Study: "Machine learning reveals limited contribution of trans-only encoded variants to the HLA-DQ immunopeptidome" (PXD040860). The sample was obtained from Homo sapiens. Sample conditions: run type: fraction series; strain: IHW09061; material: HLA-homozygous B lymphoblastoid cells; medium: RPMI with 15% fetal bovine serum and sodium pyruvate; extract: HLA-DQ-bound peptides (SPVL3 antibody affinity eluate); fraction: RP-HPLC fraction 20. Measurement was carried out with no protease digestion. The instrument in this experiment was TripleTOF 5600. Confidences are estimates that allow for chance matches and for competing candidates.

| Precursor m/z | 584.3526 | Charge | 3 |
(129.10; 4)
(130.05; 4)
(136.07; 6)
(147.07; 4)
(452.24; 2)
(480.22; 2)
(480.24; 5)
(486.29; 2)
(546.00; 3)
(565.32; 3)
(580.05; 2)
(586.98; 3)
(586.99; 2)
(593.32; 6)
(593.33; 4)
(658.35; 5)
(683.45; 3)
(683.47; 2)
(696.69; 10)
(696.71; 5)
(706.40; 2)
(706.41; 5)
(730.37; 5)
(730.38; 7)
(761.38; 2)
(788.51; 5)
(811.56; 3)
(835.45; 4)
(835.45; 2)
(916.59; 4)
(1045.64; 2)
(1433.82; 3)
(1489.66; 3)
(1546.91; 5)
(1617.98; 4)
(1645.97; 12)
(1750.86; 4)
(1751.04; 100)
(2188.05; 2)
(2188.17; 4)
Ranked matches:
  DARHLIEKSVRKIVS, 99%
Modifications: none; Calculated monoisotopic mass: 1750.0214 Da; Mass error: +8.3 ppm; Bond coverage: 9 of 14; Protein: Legumain (LGMN, Q99538); Location: 340-354; Organism: Homo sapiens; Measured neutral mass: 1750.036 Da; Residues whose order the peaks leave open: A2-H4, S9-K12
Peak labels:
* 788.51 = y7
* 916.59 = y8 +K
* 1045.64 = y9 +E
* 546.00 = y14^3
* 480.24 = b4
* 593.32 = b5 +L
* 706.40 = b6 +I
* 835.45 = b7 +E
* 1433.82 = b12
* 1546.91 = b13 +I
* 1645.97 = b14 +V
* 683.45 = y6-18
* 1617.98 = y14-18
* 452.24 = a4
* 565.32 = a5
* 1751.04 = p